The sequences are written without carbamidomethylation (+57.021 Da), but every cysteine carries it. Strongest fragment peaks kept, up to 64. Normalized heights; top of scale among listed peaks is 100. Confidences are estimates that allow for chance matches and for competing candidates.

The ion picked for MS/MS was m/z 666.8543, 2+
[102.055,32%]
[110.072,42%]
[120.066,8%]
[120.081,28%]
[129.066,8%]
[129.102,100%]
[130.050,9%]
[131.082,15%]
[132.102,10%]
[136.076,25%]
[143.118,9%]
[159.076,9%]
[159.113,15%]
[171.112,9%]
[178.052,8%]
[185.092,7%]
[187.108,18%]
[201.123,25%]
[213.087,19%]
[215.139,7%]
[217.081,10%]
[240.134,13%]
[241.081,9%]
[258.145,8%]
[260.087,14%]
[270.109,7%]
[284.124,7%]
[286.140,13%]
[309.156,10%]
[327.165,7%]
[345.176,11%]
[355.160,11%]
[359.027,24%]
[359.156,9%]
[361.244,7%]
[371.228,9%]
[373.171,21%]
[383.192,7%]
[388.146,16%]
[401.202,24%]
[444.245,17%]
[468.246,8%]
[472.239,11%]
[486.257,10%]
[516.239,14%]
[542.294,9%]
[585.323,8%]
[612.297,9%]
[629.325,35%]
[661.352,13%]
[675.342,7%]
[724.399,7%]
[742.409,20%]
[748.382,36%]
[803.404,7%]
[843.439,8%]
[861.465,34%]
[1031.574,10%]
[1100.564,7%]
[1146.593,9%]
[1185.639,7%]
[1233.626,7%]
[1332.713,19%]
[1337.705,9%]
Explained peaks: 120.066 (y1 +T), 361.244 (y3 +KI), 661.352 (y6 +GNE), 748.382 (y7 +S), 861.465 (y8 +L), 1031.574 (y10 +GL), 1146.593 (y11 +D), 1233.626 (y12 +S), 187.108 (b2 +VS), 359.156 (b4 +DG), 472.239 (b5 +L), 585.323 (b6 +L), 1100.564 (b11), 102.055 (y1-18), 215.139 (y2-18), 284.124 (b3-18), 159.113 (a2), 444.245 (a5), 240.134 (internal-LSG-18), 258.145 (internal-LSG), 260.087 (internal-SDG), 286.140 (internal-DGL), 371.228 (internal-EKI), 373.171 (internal-SDGL), 388.146 (internal-SGNE)
Interpretation: VSDGLLSGNEKIT
Match confidence: near certain, 99%
Monoisotopic mass: 1331.6933 Da; Explained intensity: 36%; Backbone bonds with an ion: 10 of 12; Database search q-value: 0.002; Protein match: Keratin, type I cytoskeletal 19 (Krt19, P19001); Position in protein: 74-86; Protein's organism: Mus musculus; Residues the ladder does not order: G8-E10

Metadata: The sample was taken from Mus musculus. These are peptides measured without any protease digest. Which instrument? Q Exactive.